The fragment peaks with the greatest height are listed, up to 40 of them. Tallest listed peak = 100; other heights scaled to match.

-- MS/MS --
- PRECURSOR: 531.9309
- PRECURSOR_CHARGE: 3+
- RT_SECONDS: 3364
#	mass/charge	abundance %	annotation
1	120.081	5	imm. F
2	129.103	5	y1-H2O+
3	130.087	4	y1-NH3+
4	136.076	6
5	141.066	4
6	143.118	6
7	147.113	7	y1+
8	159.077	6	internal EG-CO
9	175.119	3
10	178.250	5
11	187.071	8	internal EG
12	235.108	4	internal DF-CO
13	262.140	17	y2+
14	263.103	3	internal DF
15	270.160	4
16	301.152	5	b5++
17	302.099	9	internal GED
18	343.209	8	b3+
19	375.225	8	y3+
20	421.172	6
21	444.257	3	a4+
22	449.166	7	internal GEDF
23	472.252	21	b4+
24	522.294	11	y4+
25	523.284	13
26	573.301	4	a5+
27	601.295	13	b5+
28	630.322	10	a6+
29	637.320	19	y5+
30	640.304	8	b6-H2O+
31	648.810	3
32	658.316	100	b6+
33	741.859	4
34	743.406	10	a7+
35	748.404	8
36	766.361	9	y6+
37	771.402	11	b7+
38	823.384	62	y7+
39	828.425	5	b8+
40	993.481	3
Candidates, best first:
* RSVEEGLGEDFIDK 99%
Modified residues: none; Molecular formula: C68H108N18O26; Calculated monoisotopic mass: 1592.7682 Da; Matched intensity: 85%; Bonds covered: 11 of 13

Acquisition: The sample originates from Moorella thermoacetica ATCC 39073. Conditions of this sample: strain: ATCC 39073. Protease used: trypsin. Instrument and fragmentation method: Orbitrap Fusion Lumos, HCD.